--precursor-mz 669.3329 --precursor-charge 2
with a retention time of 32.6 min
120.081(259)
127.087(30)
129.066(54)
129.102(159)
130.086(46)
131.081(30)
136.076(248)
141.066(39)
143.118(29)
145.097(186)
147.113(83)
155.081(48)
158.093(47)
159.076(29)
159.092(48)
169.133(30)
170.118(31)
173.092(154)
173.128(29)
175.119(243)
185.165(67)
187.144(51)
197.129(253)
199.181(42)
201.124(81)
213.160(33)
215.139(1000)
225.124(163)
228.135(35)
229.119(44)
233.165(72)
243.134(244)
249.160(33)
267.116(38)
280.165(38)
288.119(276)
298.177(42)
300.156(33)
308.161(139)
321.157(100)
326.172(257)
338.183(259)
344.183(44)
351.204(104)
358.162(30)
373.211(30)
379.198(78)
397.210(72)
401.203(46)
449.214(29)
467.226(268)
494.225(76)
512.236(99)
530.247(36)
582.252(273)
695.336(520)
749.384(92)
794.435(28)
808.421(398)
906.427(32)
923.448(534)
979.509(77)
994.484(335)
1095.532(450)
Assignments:
Imm-Y	136.08
int TA-CO	145.10
int TA-H2O	155.08
y(1)-NH3	158.09
int TA	173.09
y(1)	175.12
int DI-CO	201.12
a(2)	215.14
b(2)-H2O	225.12
int DI	229.12
b(2)	243.13
int TAD	288.12
int ADI	300.16
y(2)-NH3	321.16
b(3)-H2O	326.17
y(2)	338.18
b(3)	344.18
int IDE	358.16
b(4)-H2O	397.21
int LTAD	401.20
y(3)-H2O	449.21
y(3)	467.23
b(5)-H2O	512.24
b(5)	530.25
y(4)	582.25
y(5)	695.34
y(6)	808.42
y(7)-NH3	906.43
y(7)	923.45
y(8)	994.48
y(9)	1095.53
First choice: ELTADIIDEYR
Posterior probability: 0.99
Elemental formula: C58H92N14O22
Error: +0.1 ppm
Bonds covered: 9 of 10
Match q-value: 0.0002
Neutral mass: 1336.651 Da
Residues whose order the peaks leave open: E1-L2

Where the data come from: The peptides come from proteins digested with trypsin. MS instrument: Q Exactive HF | fragmentation: HCD.